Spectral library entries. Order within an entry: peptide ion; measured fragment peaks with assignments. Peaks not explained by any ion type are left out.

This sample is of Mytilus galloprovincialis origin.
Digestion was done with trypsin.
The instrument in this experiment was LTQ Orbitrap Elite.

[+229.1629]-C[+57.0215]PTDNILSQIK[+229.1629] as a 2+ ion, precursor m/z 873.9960
230.170 100 intact tag
296.125 3 int(PTD-H2O)
314.135 7 int(PTD)
343.161 2 int(DNI)
362.206 59 a1
376.276 28 y1
390.201 49 b1
428.178 20 int(PTDN)
489.360 17 y2
541.262 14 int(PTDNI)
588.300 5 b3
600.390 3 y3-NH3
617.418 9 y3
654.344 3 int(PTDNIL)
703.328 38 b4
704.450 22 y4
817.371 38 b5
817.534 19 y5
902.459 13 a6
930.455 16 b6
930.611 3 y6
1043.536 9 b7
1044.668 5 y7
1112.554 2 b8-H2O
1130.576 6 b8
1258.623 6 b9
ID confidence: 0.99

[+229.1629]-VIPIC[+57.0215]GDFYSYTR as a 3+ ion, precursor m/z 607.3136
133.043 16 immonium C(cam)
136.076 19 immonium Y
158.092 4 y1-NH3
175.119 8 y1
223.108 4 int(YS-CO)
230.170 12 intact tag
251.102 3 int(YS)
258.156 13 y2-H2O
259.140 6 y2-NH3
276.167 3 y2
301.244 15 a1
311.139 3 int(FY)
320.125 4 int(GDF)
329.238 40 b1
333.086 13 int(C[+57.0215]GD)
414.328 5 a2
442.323 100 b2
526.262 12 y4
539.375 5 b3
624.464 8 a4
652.458 13 b4
689.323 10 y5
836.395 9 y6
1008.442 7 y8
1150.460 3 y9-H2O
1168.470 4 y9
ID confidence: 0.99